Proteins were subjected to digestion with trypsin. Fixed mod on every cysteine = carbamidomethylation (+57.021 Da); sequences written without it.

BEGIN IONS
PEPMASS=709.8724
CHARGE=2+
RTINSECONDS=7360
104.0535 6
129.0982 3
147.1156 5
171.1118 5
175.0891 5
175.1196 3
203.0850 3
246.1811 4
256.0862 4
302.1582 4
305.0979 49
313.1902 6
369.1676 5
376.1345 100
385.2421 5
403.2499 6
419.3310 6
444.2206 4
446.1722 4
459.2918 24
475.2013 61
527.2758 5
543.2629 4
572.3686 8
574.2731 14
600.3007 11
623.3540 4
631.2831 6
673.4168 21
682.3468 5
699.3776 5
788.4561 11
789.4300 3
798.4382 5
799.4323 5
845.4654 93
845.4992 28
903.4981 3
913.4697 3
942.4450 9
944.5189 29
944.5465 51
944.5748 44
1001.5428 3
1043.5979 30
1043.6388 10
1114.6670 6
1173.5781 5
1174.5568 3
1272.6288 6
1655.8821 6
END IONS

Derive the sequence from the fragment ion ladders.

The precursor's neutral mass is 1417.730 Da, given m/z 709.8724 and charge 2+.

y series, reading in from the C-terminus, initial value water plus a proton (19.018):
y1 147.1156: +128.0978 = K
y2 246.1811: +99.0655 = V
y4 459.2918: +213.1107 = tentatively G + R, or N + V, order unknown
y5 572.3686: +113.0768 = L/I
y6 673.4168: +101.0482 = T
y7 788.4561: +115.0393 = D
y8 845.4654: +57.0093 = G
y9 944.5465: +99.0811 = V
y10 1043.5979: +99.0514 = V
The last y ion falls 375.14 short of MH+, which corresponds to an unresolved gap

b ladder, starting at 1.007 for a proton, read from the N-terminus:
b 305.0979: +304.0906 = an unresolved gap
b 376.1345: +71.0366 = A
b 475.2013: +99.0668 = V
b 574.2731: +99.0718 = V
b 631.2831: +57.0100 = G
b 1272.6288: +641.3457 = an unresolved gap
Spacing between the final b ion and MH+ minus water: 128.10 = K

From these steps alone: {304.0906}AVVGDTL{213.1107}VK. Read L as L or I.

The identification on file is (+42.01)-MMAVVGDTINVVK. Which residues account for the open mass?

304.0906 Da is (+42.01)-MM, whose residues add up to 304.092.
213.1107 Da is NV, whose residues add up to 213.111.
The whole peptide comes to 1417.731 Da, against 1417.730 measured.

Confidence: firm, 99%
Ions assigned:
104.0535  Imm-M
147.1156  y1+
171.1118  int(AV)
175.0891  int(MA-CO)
203.0850  int(MA)
246.1811  y2+
305.0979  b2+
376.1345  b3+
459.2918  y4+
475.2013  b4+
572.3686  y5+
574.2731  b5+
623.3540  y12++
631.2831  b6+
673.4168  y6+
788.4561  y7+
845.4654  y8+
942.4450  b9-H2O+
944.5465  y9+
1043.5979  y10+
1114.6670  y11+
1173.5781  b11+
1272.6288  b12+